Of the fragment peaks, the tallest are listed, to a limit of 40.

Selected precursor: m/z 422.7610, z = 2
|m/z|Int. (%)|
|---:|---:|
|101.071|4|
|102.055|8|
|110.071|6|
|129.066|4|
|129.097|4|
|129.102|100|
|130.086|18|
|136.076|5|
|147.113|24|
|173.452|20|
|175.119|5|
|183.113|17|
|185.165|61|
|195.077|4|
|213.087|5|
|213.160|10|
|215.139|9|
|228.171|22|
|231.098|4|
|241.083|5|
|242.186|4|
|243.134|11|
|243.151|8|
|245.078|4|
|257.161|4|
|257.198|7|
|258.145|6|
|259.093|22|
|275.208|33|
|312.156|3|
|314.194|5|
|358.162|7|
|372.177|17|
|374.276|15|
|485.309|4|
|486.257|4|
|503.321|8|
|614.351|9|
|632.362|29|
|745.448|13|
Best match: VIEEVKK
Certainty: 90%
Next best: VLEEVKK - 5%
Chemical formula: C38H69N9O12; Mass error: +1.0 ppm; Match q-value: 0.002; Precursor neutral mass: 843.507 Da; Residues whose order the peaks leave open: none
Fragment assignments for the leading candidate: {"immonium E": 102.055, "y1-18": 129.102, "y1-17": 130.086, "y1": 147.113, "a2": 185.165, "b2": 213.160, "internal-IE-28": 215.139, "internal-VK": 228.171, "internal-EE-28": 231.098, "internal-EE-18": 241.083, "internal-IE": 243.134, "y2-18": 257.198, "internal-EE": 259.093, "y2": 275.208, "internal-EEV": 358.162, "internal-IEE": 372.177, "y3": 374.276, "y4-18": 485.309, "internal-EEVK": 486.257, "y4": 503.321, "y5-18": 614.351, "y5": 632.362, "y6": 745.448}

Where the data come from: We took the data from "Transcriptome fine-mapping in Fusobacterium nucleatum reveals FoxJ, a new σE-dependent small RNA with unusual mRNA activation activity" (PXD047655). The sample originates from Fusobacterium nucleatum subsp. nucleatum ATCC 23726. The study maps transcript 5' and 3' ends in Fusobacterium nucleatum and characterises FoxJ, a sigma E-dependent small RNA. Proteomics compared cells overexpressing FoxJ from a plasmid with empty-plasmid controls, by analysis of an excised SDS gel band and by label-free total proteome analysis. Sample conditions: strain: ATCC 23726; material: cells; genome: NZ_CP028109.1. The enzyme used for digestion was trypsin. Instrument used: Orbitrap Fusion. Fragmentation used: HCD.